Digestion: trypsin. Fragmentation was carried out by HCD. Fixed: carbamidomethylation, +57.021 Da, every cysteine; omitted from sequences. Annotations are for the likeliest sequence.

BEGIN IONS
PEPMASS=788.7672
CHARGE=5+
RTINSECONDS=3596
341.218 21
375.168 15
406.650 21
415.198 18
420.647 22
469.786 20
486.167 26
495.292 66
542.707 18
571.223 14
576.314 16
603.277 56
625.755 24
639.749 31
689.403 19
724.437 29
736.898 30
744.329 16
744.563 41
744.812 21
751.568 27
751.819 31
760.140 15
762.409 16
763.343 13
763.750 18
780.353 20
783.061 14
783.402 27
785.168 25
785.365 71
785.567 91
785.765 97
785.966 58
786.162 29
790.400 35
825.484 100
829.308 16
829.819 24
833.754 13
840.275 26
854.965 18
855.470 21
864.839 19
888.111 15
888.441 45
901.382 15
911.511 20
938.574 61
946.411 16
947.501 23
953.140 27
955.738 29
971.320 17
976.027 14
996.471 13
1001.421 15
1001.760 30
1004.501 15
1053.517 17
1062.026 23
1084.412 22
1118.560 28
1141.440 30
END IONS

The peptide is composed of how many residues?
Length: 32 residues.

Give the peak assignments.
y8 at 825.48 | parent-NH3^5 iso2 at 785.77 | parent-NH3^5 iso1 at 785.57 | parent-NH3^5 at 785.37 | y5 at 495.29 | y9 at 938.57 | parent-NH3^5 iso3 at 785.97 | y22^3 iso1 at 888.44 | b10^2 at 639.75 | b9 at 1141.44 | b23^3 iso1 at 1001.76 | b22^3 at 955.74 | y7 at 724.44 | b7^2 at 486.17 | b6 at 840.28 | parent-H2O^5 at 785.17 | b6^2 at 420.65 | b8 at 1084.41 | y14^2 iso1 at 855.47 | y3 at 341.22 | y9^2 at 469.79 | y15^2 at 911.51 | b14^2 at 864.84 | b8^2 at 542.71 | y14^2 at 854.97 | b7 at 971.32 | b13^2 at 829.31 | b23^3 at 1001.42 | b21^3 at 901.38 | y22^3 at 888.11 | b9^2 at 571.22 | y16^2 at 976.03 | y21^3 at 833.75

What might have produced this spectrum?
1) [Gln->pyro-Glu]-QCDRCHMLGHYTDACTEIWRQYHLTTKPGPPK | near certain, 99%

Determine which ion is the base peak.
You are looking at y8 at m/z 825.484, which corresponds to the last 8 residues (TTKPGPPK), charge 1+.

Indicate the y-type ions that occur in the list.
y3, y5, y7, y8, y9, y14, y15, y16, y21 and y22.

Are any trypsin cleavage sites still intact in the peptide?
After R4 and R20; 2 in total.

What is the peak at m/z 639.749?
m/z 639.749 is identified as b10^2, representing the first 10 residues (QCDRCHMLGH), charge 2+.